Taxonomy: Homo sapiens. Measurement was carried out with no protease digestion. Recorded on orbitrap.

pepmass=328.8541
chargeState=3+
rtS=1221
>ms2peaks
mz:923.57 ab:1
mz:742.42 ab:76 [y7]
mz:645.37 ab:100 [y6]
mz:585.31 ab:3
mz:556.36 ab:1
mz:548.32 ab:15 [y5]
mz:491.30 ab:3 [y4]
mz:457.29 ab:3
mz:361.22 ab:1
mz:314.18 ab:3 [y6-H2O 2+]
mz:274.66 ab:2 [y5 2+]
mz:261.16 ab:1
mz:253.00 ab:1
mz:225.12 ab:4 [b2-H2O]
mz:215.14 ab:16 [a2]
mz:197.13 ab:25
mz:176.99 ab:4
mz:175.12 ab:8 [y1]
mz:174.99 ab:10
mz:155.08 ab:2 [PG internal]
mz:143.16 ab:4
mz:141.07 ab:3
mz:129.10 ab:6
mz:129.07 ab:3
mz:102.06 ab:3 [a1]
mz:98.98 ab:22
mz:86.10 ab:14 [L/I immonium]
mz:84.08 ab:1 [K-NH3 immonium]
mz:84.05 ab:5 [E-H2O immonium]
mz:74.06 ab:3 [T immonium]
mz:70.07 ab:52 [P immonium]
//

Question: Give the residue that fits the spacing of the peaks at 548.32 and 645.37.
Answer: With a residue mass of 97.05, proline (P) matches the gap of 97.05.

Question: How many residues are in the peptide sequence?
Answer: The peptide has 9 residues.

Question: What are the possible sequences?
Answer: ELPPGSTKR
Assignment confidence: 99%

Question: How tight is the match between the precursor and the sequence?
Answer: Theoretical m/z 328.8539; mass error +0.5 ppm.

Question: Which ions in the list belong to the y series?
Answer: y1, y4, y5, y6 and y7.

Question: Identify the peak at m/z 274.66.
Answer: That peak, m/z 274.66, is y5 2+: the last 5 residues (GSTKR), charge 2+.

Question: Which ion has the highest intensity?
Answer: The peak at m/z 645.37 is y6: the last 6 residues (PGSTKR), charge 1+.